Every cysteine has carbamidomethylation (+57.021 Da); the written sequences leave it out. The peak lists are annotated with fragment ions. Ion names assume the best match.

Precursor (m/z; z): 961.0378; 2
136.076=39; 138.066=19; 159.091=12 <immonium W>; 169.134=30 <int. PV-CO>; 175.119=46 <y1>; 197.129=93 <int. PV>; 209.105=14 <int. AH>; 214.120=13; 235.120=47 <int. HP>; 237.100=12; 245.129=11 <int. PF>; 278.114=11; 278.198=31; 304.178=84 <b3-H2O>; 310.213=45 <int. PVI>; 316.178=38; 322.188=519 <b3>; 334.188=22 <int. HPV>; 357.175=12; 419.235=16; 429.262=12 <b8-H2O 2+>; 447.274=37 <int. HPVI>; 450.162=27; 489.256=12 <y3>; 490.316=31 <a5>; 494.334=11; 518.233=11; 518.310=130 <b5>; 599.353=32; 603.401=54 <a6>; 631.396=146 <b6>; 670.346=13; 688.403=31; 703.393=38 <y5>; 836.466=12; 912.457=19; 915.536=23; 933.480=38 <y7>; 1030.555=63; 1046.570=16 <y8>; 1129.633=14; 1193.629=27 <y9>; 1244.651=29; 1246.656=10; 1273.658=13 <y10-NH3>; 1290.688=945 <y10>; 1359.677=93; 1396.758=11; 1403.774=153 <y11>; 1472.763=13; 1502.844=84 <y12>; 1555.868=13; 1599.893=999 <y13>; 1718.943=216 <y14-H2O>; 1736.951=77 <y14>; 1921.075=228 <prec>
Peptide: LAHPVIPFITETIWQR - 99%
Elemental formula: C92H141N23O22 | Calculated monoisotopic mass: 1920.0622 Da | Precursor mass error: -0.6 ppm | Backbone bonds with an ion: 11 of 15 | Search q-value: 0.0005 | From protein: Valine--tRNA ligase (valS, A0A6S5K101) | Protein's organism: Enterobacter cloacae | Neutral mass: 1920.061 Da

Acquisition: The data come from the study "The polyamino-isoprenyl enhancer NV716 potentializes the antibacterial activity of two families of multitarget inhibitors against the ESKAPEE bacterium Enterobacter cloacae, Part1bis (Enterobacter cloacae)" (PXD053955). Sampled organism(s): Enterobacter cloacae. Experimental condition: strain: ATCC 23355; material: cell lysate; extract: streptavidin enrichment of click-labelled proteins. Proteins were cut into peptides with trypsin. Instrument of acquisition: Q Exactive Plus. These are deconvoluted peaks, so an ion of higher charge, the precursor included, can appear at its 1+ m/z.